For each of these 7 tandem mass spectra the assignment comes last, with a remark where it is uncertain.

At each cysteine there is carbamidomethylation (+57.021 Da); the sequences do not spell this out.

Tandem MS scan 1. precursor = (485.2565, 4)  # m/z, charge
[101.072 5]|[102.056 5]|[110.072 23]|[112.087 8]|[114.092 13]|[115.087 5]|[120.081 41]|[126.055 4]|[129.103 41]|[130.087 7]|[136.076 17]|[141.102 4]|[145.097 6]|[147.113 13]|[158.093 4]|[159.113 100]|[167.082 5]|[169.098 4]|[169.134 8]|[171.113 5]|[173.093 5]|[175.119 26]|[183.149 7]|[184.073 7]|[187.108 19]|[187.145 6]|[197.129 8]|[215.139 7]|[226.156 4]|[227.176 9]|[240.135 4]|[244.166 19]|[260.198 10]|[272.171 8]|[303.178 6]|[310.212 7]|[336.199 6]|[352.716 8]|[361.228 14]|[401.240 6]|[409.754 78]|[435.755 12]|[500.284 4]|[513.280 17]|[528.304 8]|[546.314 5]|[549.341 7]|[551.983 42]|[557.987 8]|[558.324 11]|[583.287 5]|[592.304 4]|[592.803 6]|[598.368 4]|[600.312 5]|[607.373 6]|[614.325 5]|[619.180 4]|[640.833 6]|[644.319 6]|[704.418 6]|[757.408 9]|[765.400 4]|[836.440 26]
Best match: SVASQNRPVT[+79.9663]PPPRVPR, more likely than not / SVAS[+79.9663]QNRPVTPPPRVPR, less likely
Same sequence; the site is what is uncertain.
Peaks accounted for for the leading candidate:
[101.072 5] [imm. Q]|[102.056 5] [unknown]|[110.072 23] [unknown]|[112.087 8] [imm. R-NH3]|[114.092 13] [unknown]|[115.087 5] [unknown]|[120.081 41] [unknown]|[126.055 4] [unknown]|[129.103 41] [unknown]|[130.087 7] [unknown]|[136.076 17] [unknown]|[141.102 4] [unknown]|[145.097 6] [unknown]|[147.113 13] [unknown]|[158.093 4] [y1-NH3]|[159.113 100] [a2]|[167.082 5] [unknown]|[169.098 4] [b2-H2O]|[169.134 8] [unknown]|[171.113 5] [unknown]|[173.093 5] [unknown]|[175.119 26] [y1]|[183.149 7] [unknown]|[184.073 7] [unknown]|[187.108 19] [b2]|[187.145 6] [unknown]|[197.129 8] [unknown]|[215.139 7] [unknown]|[226.156 4] [unknown]|[227.176 9] [unknown]|[240.135 4] [b3-H2O]|[244.166 19] [unknown]|[260.198 10] [unknown]|[272.171 8] [y2]|[303.178 6] [unknown]|[310.212 7] [unknown]|[336.199 6] [unknown]|[352.716 8] [y6-NH3(2+)]|[361.228 14] [y6(2+)]|[401.240 6] [y7-NH3(2+)]|[409.754 78] [y7(2+)]|[435.755 12] [unknown]|[500.284 4] [unknown]|[513.280 17] [unknown]|[528.304 8] [unknown]|[546.314 5] [unknown]|[549.341 7] [unknown]|[551.983 42] [unknown]|[557.987 8] [unknown]|[558.324 11] [unknown]|[583.287 5] [unknown]|[592.304 4] [unknown]|[592.803 6] [unknown]|[598.368 4] [unknown]|[600.312 5] [unknown]|[607.373 6] [y5-NH3]|[614.325 5] [unknown]|[619.180 4] [unknown]|[640.833 6] [unknown]|[644.319 6] [unknown]|[704.418 6] [y6-NH3]|[757.408 9] [unknown]|[765.400 4] [unknown]|[836.440 26] [unknown]

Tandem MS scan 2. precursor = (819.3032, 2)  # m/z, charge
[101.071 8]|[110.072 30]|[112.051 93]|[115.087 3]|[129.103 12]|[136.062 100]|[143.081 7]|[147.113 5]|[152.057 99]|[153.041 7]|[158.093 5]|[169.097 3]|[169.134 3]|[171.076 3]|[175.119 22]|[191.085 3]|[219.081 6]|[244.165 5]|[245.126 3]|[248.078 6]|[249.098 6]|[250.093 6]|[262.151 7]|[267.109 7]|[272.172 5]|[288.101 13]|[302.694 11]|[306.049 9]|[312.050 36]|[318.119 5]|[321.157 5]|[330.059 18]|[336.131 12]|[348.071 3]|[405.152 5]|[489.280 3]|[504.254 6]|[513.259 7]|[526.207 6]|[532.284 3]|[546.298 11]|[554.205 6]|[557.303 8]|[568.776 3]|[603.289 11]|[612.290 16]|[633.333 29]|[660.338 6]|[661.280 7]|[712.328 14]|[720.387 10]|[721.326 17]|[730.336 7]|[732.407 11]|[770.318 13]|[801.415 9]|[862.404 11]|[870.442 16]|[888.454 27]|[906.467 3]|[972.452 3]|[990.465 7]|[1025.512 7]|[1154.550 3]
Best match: SMS[+79.9663]EHSS[+79.9663]VSGGGLSR, about even / SMS[+79.9663]EHS[+79.9663]SVSGGGLSR, about even
Same sequence; the site is what is uncertain.
Peaks accounted for for the leading candidate:
[101.071 8] [unknown]|[110.072 30] [imm. H]|[112.051 93] [unknown]|[115.087 3] [unknown]|[129.103 12] [unknown]|[136.062 100] [unknown]|[143.081 7] [unknown]|[147.113 5] [unknown]|[152.057 99] [unknown]|[153.041 7] [unknown]|[158.093 5] [y1-NH3]|[169.097 3] [unknown]|[169.134 3] [unknown]|[171.076 3] [unknown]|[175.119 22] [y1]|[191.085 3] [a2]|[219.081 6] [b2]|[244.165 5] [unknown]|[245.126 3] [y2-NH3]|[248.078 6] [unknown]|[249.098 6] [unknown]|[250.093 6] [unknown]|[262.151 7] [y2]|[267.109 7] [unknown]|[272.172 5] [unknown]|[288.101 13] [b3-H3PO4]|[302.694 11] [unknown]|[306.049 9] [unknown]|[312.050 36] [unknown]|[318.119 5] [unknown]|[321.157 5] [unknown]|[330.059 18] [unknown]|[336.131 12] [unknown]|[348.071 3] [unknown]|[405.152 5] [unknown]|[489.280 3] [y5]|[504.254 6] [unknown]|[513.259 7] [y11-H3PO4(2+)]|[526.207 6] [unknown]|[532.284 3] [unknown]|[546.298 11] [y6]|[554.205 6] [b5-H3PO4]|[557.303 8] [unknown]|[568.776 3] [unknown]|[603.289 11] [unknown]|[612.290 16] [unknown]|[633.333 29] [y7]|[660.338 6] [unknown]|[661.280 7] [y13-H3PO4(2+)]|[712.328 14] [unknown]|[720.387 10] [unknown]|[721.326 17] [unknown]|[730.336 7] [unknown]|[732.407 11] [y8]|[770.318 13] [precursor-H3PO4(2+)]|[801.415 9] [y9-H3PO4]|[862.404 11] [unknown]|[870.442 16] [unknown]|[888.454 27] [y10-H3PO4]|[906.467 3] [unknown]|[972.452 3] [unknown]|[990.465 7] [unknown]|[1025.512 7] [y11-H3PO4]|[1154.550 3] [y12-H3PO4]

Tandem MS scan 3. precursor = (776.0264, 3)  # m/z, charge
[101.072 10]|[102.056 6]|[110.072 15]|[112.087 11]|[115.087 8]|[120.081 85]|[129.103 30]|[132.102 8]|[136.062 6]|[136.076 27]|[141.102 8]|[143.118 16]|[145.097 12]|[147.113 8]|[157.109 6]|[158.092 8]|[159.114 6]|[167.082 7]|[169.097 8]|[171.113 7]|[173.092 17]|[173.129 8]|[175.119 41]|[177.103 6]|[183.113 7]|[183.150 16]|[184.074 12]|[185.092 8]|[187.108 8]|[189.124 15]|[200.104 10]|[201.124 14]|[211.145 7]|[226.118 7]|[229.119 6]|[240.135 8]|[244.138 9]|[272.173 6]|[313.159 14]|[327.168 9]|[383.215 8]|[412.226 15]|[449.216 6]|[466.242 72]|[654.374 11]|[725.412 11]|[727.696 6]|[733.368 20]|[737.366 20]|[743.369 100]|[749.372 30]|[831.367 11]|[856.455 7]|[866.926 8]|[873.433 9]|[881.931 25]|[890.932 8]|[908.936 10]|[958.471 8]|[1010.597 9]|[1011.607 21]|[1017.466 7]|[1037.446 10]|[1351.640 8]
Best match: RSS[+79.9663]VPRPQSAYSVYSDFGSR, more likely than not / RS[+79.9663]SVPRPQSAYSVYSDFGSR, less likely
Same sequence; the site is what is uncertain.
Peaks accounted for for the leading candidate:
[101.072 10] [imm. Q]|[102.056 6] [unknown]|[110.072 15] [unknown]|[112.087 11] [imm. R-NH3]|[115.087 8] [unknown]|[120.081 85] [imm. F]|[129.103 30] [unknown]|[132.102 8] [unknown]|[136.062 6] [unknown]|[136.076 27] [imm. Y]|[141.102 8] [unknown]|[143.118 16] [unknown]|[145.097 12] [unknown]|[147.113 8] [unknown]|[157.109 6] [y1-H2O]|[158.092 8] [y1-NH3]|[159.114 6] [SV-CO internal]|[167.082 7] [unknown]|[169.097 8] [SV-H2O internal]|[171.113 7] [unknown]|[173.092 17] [unknown]|[173.129 8] [unknown]|[175.119 41] [y1]|[177.103 6] [unknown]|[183.113 7] [unknown]|[183.150 16] [unknown]|[184.074 12] [unknown]|[185.092 8] [unknown]|[187.108 8] [SV internal]|[189.124 15] [unknown]|[200.104 10] [unknown]|[201.124 14] [unknown]|[211.145 7] [unknown]|[226.118 7] [PQ internal]|[229.119 6] [unknown]|[240.135 8] [unknown]|[244.138 9] [b2]|[272.173 6] [unknown]|[313.159 14] [b3-H3PO4]|[327.168 9] [unknown]|[383.215 8] [unknown]|[412.226 15] [unknown]|[449.216 6] [y4-NH3]|[466.242 72] [y4]|[654.374 11] [unknown]|[725.412 11] [unknown]|[727.696 6] [unknown]|[733.368 20] [unknown]|[737.366 20] [unknown]|[743.369 100] [precursor-H3PO4(3+)]|[749.372 30] [unknown]|[831.367 11] [y7]|[856.455 7] [unknown]|[866.926 8] [unknown]|[873.433 9] [unknown]|[881.931 25] [b16-H3PO4(2+)]|[890.932 8] [unknown]|[908.936 10] [y16(2+)]|[958.471 8] [y17(2+)]|[1010.597 9] [unknown]|[1011.607 21] [unknown]|[1017.466 7] [y9]|[1037.446 10] [unknown]|[1351.640 8] [unknown]

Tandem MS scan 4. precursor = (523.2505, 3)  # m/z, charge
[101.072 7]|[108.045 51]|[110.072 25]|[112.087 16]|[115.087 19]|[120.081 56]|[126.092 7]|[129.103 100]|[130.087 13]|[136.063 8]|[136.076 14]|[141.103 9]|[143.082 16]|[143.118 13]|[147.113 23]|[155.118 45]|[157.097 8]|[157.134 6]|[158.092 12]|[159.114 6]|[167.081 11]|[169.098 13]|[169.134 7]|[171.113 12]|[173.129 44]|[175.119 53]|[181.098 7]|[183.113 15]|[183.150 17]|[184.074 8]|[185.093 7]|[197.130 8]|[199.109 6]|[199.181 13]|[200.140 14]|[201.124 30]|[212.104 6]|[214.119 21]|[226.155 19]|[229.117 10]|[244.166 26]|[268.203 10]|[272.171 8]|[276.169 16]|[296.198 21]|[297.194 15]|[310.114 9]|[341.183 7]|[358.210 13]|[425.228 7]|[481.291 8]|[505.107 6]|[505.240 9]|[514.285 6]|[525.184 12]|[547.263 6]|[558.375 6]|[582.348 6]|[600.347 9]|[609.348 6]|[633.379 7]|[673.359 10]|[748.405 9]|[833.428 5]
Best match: RS[+79.9663]SGGPLPSFNVGGR, less likely / RSS[+79.9663]GGPLPSFNVGGR, less likely
Same sequence; the site is what is uncertain.
Peaks accounted for for the leading candidate:
[101.072 7] [unknown]|[108.045 51] [unknown]|[110.072 25] [unknown]|[112.087 16] [imm. R-NH3]|[115.087 19] [unknown]|[120.081 56] [imm. F]|[126.092 7] [unknown]|[129.103 100] [unknown]|[130.087 13] [unknown]|[136.063 8] [unknown]|[136.076 14] [unknown]|[141.103 9] [unknown]|[143.082 16] [unknown]|[143.118 13] [unknown]|[147.113 23] [unknown]|[155.118 45] [unknown]|[157.097 8] [unknown]|[157.134 6] [unknown]|[158.092 12] [y1-NH3]|[159.114 6] [unknown]|[167.081 11] [unknown]|[169.098 13] [unknown]|[169.134 7] [unknown]|[171.113 12] [unknown]|[173.129 44] [unknown]|[175.119 53] [y1]|[181.098 7] [unknown]|[183.113 15] [unknown]|[183.150 17] [unknown]|[184.074 8] [unknown]|[185.093 7] [unknown]|[197.130 8] [unknown]|[199.109 6] [unknown]|[199.181 13] [unknown]|[200.140 14] [unknown]|[201.124 30] [unknown]|[212.104 6] [unknown]|[214.119 21] [unknown]|[226.155 19] [unknown]|[229.117 10] [unknown]|[244.166 26] [unknown]|[268.203 10] [unknown]|[272.171 8] [unknown]|[276.169 16] [unknown]|[296.198 21] [unknown]|[297.194 15] [unknown]|[310.114 9] [unknown]|[341.183 7] [unknown]|[358.210 13] [unknown]|[425.228 7] [unknown]|[481.291 8] [unknown]|[505.107 6] [unknown]|[505.240 9] [unknown]|[514.285 6] [unknown]|[525.184 12] [b5]|[547.263 6] [unknown]|[558.375 6] [unknown]|[582.348 6] [unknown]|[600.347 9] [unknown]|[609.348 6] [unknown]|[633.379 7] [unknown]|[673.359 10] [unknown]|[748.405 9] [unknown]|[833.428 5] [y8]

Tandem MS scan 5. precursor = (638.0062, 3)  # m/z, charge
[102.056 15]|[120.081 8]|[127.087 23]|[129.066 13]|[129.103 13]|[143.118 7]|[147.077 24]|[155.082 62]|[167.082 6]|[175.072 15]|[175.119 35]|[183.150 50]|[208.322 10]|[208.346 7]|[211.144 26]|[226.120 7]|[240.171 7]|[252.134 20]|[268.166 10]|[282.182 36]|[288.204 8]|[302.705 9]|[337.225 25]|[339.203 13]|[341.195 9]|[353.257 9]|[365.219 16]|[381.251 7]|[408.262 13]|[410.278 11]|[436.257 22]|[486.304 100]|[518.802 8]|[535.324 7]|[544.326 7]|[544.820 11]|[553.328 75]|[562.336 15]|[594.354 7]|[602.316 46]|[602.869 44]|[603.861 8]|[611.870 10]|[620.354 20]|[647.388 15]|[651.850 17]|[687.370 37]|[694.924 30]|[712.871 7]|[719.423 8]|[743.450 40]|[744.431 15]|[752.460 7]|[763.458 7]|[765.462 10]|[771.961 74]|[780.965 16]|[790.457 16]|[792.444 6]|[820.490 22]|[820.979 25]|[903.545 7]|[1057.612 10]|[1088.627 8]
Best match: SSPGPLAVPSRPVT[+79.9663]PTLR, highly likely
Peaks accounted for:
[102.056 15] [unknown]|[120.081 8] [unknown]|[127.087 23] [PG-CO internal]|[129.066 13] [unknown]|[129.103 13] [unknown]|[143.118 7] [unknown]|[147.077 24] [a2]|[155.082 62] [PG internal]|[167.082 6] [unknown]|[175.072 15] [b2]|[175.119 35] [y1]|[183.150 50] [PL-CO internal]|[208.322 10] [unknown]|[208.346 7] [unknown]|[211.144 26] [PL internal]|[226.120 7] [unknown]|[240.171 7] [unknown]|[252.134 20] [PGP internal]|[268.166 10] [GPL internal]|[282.182 36] [PLA internal]|[288.204 8] [y2]|[302.705 9] [unknown]|[337.225 25] [unknown]|[339.203 13] [GPLA internal]|[341.195 9] [PSR internal]|[353.257 9] [unknown]|[365.219 16] [PGPL internal]|[381.251 7] [PLAV internal]|[408.262 13] [unknown]|[410.278 11] [unknown]|[436.257 22] [PGPLA internal]|[486.304 100] [y4]|[518.802 8] [unknown]|[535.324 7] [PGPLAV internal]|[544.326 7] [unknown]|[544.820 11] [unknown]|[553.328 75] [y10-H3PO4(2+)]|[562.336 15] [unknown]|[594.354 7] [unknown]|[602.316 46] [y10(2+)]|[602.869 44] [y11-H3PO4(2+)]|[603.861 8] [unknown]|[611.870 10] [unknown]|[620.354 20] [unknown]|[647.388 15] [unknown]|[651.850 17] [y11(2+)]|[687.370 37] [y12(2+)]|[694.924 30] [y13-H3PO4(2+)]|[712.871 7] [unknown]|[719.423 8] [unknown]|[743.450 40] [y14-H3PO4(2+)]|[744.431 15] [unknown]|[752.460 7] [unknown]|[763.458 7] [unknown]|[765.462 10] [y7-H3PO4]|[771.961 74] [y15-H3PO4(2+)]|[780.965 16] [unknown]|[790.457 16] [unknown]|[792.444 6] [y14(2+)]|[820.490 22] [y16-H3PO4(2+)]|[820.979 25] [unknown]|[903.545 7] [unknown]|[1057.612 10] [unknown]|[1088.627 8] [unknown]

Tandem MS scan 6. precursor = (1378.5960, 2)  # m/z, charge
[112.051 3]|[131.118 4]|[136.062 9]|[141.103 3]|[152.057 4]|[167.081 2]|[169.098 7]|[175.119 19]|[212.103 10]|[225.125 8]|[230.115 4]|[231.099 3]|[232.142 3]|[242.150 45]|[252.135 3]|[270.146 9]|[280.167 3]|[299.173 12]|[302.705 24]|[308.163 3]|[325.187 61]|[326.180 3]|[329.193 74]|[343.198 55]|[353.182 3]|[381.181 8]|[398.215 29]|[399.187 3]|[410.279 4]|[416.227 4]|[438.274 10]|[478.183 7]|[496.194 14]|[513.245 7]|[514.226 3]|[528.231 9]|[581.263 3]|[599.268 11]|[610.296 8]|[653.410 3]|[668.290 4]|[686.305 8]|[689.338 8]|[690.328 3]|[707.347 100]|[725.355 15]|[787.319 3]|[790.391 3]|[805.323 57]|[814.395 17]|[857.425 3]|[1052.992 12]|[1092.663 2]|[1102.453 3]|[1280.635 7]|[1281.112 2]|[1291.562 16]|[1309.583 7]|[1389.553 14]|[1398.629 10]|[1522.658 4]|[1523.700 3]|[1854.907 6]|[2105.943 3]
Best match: LQTIPATEEAS[+79.9663]KPSGMETPPDS[+79.9663]PGR, about even / LQTIPATEEASKPSGMET[+79.9663]PPDS[+79.9663]PGR, less likely / LQTIPAT[+79.9663]EEASKPSGMETPPDS[+79.9663]PGR, less likely / LQTIPATEEASKPS[+79.9663]GMETPPDS[+79.9663]PGR, less likely
Same sequence; the site is what is uncertain.
Peaks accounted for for the leading candidate:
[112.051 3] [unknown]|[131.118 4] [unknown]|[136.062 9] [unknown]|[141.103 3] [PA-CO internal]|[152.057 4] [unknown]|[167.081 2] [unknown]|[169.098 7] [PA internal]|[175.119 19] [y1]|[212.103 10] [QT-H2O internal]|[225.125 8] [b2-NH3]|[230.115 4] [QT internal]|[231.099 3] [TE internal]|[232.142 3] [y2]|[242.150 45] [b2]|[252.135 3] [PAT-H2O internal]|[270.146 9] [PAT internal]|[280.167 3] [unknown]|[299.173 12] [unknown]|[302.705 24] [unknown]|[308.163 3] [unknown]|[325.187 61] [b3-H2O]|[326.180 3] [unknown]|[329.193 74] [y3]|[343.198 55] [b3]|[353.182 3] [unknown]|[381.181 8] [unknown]|[398.215 29] [y4-H3PO4]|[399.187 3] [PATE internal]|[410.279 4] [unknown]|[416.227 4] [unknown]|[438.274 10] [b4-H2O]|[478.183 7] [y4-H2O]|[496.194 14] [y4]|[513.245 7] [y5-H3PO4]|[514.226 3] [unknown]|[528.231 9] [PATEE internal]|[581.263 3] [unknown]|[599.268 11] [PATEEA internal]|[610.296 8] [y6-H3PO4]|[653.410 3] [unknown]|[668.290 4] [unknown]|[686.305 8] [unknown]|[689.338 8] [unknown]|[690.328 3] [unknown]|[707.347 100] [y7-H3PO4]|[725.355 15] [unknown]|[787.319 3] [y7-H2O]|[790.391 3] [unknown]|[805.323 57] [y7]|[814.395 17] [unknown]|[857.425 3] [unknown]|[1052.992 12] [unknown]|[1092.663 2] [unknown]|[1102.453 3] [y20(2+)]|[1280.635 7] [unknown]|[1281.112 2] [unknown]|[1291.562 16] [b24(2+)]|[1309.583 7] [y13-H3PO4]|[1389.553 14] [y13-H2O]|[1398.629 10] [unknown]|[1522.658 4] [unknown]|[1523.700 3] [unknown]|[1854.907 6] [unknown]|[2105.943 3] [unknown]

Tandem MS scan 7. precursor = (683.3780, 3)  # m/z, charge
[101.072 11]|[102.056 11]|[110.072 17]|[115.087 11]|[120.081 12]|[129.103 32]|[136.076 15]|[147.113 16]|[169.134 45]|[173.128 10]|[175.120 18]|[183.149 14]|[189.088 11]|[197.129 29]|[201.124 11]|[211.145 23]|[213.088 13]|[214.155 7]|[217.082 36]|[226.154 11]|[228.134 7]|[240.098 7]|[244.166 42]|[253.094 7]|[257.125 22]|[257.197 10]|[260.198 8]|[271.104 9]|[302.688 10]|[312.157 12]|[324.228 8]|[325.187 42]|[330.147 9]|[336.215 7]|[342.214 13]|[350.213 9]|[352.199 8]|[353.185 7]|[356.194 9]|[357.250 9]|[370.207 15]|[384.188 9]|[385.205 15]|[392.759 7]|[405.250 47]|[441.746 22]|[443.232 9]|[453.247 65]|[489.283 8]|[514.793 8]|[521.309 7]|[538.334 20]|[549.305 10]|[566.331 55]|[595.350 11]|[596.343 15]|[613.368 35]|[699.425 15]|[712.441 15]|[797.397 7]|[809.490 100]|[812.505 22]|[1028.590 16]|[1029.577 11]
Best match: KKS[+79.9663]YPLISEIPVQQLPK, almost certain
Peaks accounted for:
[101.072 11] [imm. Q]|[102.056 11] [imm. E]|[110.072 17] [unknown]|[115.087 11] [unknown]|[120.081 12] [unknown]|[129.103 32] [b2(2+)]|[136.076 15] [imm. Y]|[147.113 16] [y1]|[169.134 45] [unknown]|[173.128 10] [unknown]|[175.120 18] [unknown]|[183.149 14] [unknown]|[189.088 11] [unknown]|[197.129 29] [unknown]|[201.124 11] [unknown]|[211.145 23] [unknown]|[213.088 13] [unknown]|[214.155 7] [unknown]|[217.082 36] [unknown]|[226.154 11] [y2-H2O]|[228.134 7] [unknown]|[240.098 7] [unknown]|[244.166 42] [y2]|[253.094 7] [unknown]|[257.125 22] [unknown]|[257.197 10] [b2]|[260.198 8] [unknown]|[271.104 9] [unknown]|[302.688 10] [unknown]|[312.157 12] [unknown]|[324.228 8] [PLI internal]|[325.187 42] [PVQ internal]|[330.147 9] [unknown]|[336.215 7] [unknown]|[342.214 13] [unknown]|[350.213 9] [b6-H3PO4(2+)]|[352.199 8] [unknown]|[353.185 7] [unknown]|[356.194 9] [VQQ internal]|[357.250 9] [y3]|[370.207 15] [QQL internal]|[384.188 9] [unknown]|[385.205 15] [unknown]|[392.759 7] [unknown]|[405.250 47] [y7(2+)]|[441.746 22] [unknown]|[443.232 9] [unknown]|[453.247 65] [PVQQ internal]|[489.283 8] [b4-H3PO4]|[514.793 8] [b9-H3PO4(2+)]|[521.309 7] [unknown]|[538.334 20] [unknown]|[549.305 10] [unknown]|[566.331 55] [PVQQL internal]|[595.350 11] [unknown]|[596.343 15] [y5-NH3]|[613.368 35] [y5]|[699.425 15] [b6-H3PO4]|[712.441 15] [y6]|[797.397 7] [b6]|[809.490 100] [y7]|[812.505 22] [b7-H3PO4]|[1028.590 16] [unknown]|[1029.577 11] [unknown]

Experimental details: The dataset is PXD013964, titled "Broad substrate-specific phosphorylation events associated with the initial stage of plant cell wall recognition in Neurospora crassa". The sample was sourced from Neurospora crassa. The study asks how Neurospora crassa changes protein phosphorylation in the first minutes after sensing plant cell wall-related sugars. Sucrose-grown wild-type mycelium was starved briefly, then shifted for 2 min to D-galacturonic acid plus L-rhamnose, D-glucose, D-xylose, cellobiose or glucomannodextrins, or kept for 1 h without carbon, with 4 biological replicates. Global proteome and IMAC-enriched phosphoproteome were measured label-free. Digest: trypsin. MS/MS acquired on Q Exactive.